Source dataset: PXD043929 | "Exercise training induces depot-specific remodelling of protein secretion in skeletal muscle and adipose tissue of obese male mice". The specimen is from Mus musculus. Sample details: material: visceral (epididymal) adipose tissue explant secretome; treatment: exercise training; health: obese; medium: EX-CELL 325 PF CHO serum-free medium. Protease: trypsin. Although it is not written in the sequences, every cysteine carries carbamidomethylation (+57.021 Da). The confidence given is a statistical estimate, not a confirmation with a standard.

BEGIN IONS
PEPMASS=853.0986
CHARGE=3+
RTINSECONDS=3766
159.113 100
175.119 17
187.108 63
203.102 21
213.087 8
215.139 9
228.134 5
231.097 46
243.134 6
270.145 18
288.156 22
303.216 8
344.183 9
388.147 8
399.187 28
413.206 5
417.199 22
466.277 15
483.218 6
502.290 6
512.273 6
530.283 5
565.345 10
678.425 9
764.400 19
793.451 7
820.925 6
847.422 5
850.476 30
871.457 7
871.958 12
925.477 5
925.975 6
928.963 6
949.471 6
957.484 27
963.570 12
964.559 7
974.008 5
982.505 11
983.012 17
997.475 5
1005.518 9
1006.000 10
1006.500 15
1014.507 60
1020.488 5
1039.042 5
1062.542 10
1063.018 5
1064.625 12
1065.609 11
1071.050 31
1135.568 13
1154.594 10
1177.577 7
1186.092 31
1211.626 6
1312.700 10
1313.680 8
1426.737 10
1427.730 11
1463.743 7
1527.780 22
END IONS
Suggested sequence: SVTELNGDTITNTM(ox)TLGDIVYKR
How sure: confident, 99%
Explained intensity: 90% | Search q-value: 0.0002 | Protein: Fatty acid-binding protein, liver (Fabp1, P12710) | Residues: 100-122
Interpreted peaks: a2 (159.113), b2 (187.108), y18++ (1014.507), TE internal (231.097), y21++ (1186.092), y19++ (1071.050), y7 (850.476), b4-H2O (399.187), y17++ (957.484), b4 (417.199), y13 (1527.780), b3 (288.156), TE-CO internal (203.102), y13++ (764.400), b3-H2O (270.145), y1 (175.119), y18-CH4SO++ iso1 (983.012), y18-NH3++ iso1 (1006.500), y3 (466.277), y20++ (1135.568), y15++ iso1 (871.958), y9 (1064.625), y8 (963.570), y18-CH4SO++ (982.505), y12 iso1 (1427.730), y19-NH3++ (1062.542), y4 (565.345), y18-NH3++ (1006.000), y11 (1312.700), y12 (1426.737), TI internal (215.139), TEL internal (344.183), y5 (678.425), y2 (303.216), NGDT internal (388.147), TE-H2O internal (213.087), y21-NH3++ (1177.577), y6 (793.451), y15++ (871.457), y16++ (928.963), y14++ (820.925), a5 (502.290), y10 (1211.626), b5-H2O (512.273), EL internal (243.134), b5 (530.283), parent-NH3+++ (847.422), LN internal (228.134), y19-CH4SO++ (1039.042)